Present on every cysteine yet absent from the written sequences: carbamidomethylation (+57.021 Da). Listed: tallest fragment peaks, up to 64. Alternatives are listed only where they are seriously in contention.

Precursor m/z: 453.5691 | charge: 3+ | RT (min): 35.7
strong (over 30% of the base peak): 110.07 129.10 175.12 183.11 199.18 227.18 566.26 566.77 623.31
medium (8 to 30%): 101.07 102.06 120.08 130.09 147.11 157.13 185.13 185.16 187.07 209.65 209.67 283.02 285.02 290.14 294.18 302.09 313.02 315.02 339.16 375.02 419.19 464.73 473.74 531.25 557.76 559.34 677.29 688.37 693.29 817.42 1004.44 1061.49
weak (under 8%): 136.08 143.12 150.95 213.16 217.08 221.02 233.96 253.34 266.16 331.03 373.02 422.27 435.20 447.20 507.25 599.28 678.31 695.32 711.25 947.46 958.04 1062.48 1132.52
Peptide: ILADEEEHKFK [almost certain, 99%]
Modifications: none
Theoretical neutral mass: 1357.6878 Da
Share of listed intensity explained: 56%
Bond coverage: 10 of 10
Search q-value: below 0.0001
Stretches of unproven order: none
Fragment ions:
- 147.11: y1 +K
- 294.18: y2 +F
- 422.27: y3 +K
- 559.34: y4 +H
- 688.37: y5 +E
- 817.42: y6 +E
- 473.74: y7 2+ +E
- 1061.49: y8 +D
- 531.25: y8 2+
- 1132.52: y9 +A
- 566.77: y9 2+
- 623.31: y10 2+ +L
- 227.18: b2 +IL
- 129.10: y1-H2O
- 130.09: y1-NH3
- 464.73: y7-H2O 2+
- 557.76: y9-H2O 2+
- 199.18: a2
- 157.13: int. LA-CO
- 185.13: int. LA
- 187.07: int. AD
- 266.16: int. HK
- 102.06: E immonium
- 110.07: H immonium
- 120.08: F immonium

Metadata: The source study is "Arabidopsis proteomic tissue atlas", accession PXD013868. The sample was sourced from Arabidopsis thaliana. Conditions of this sample: strain: Columbia-0; genotype: wild type. Digestion of the proteins employed trypsin. Fragmentation: HCD; instrument: Q Exactive HF.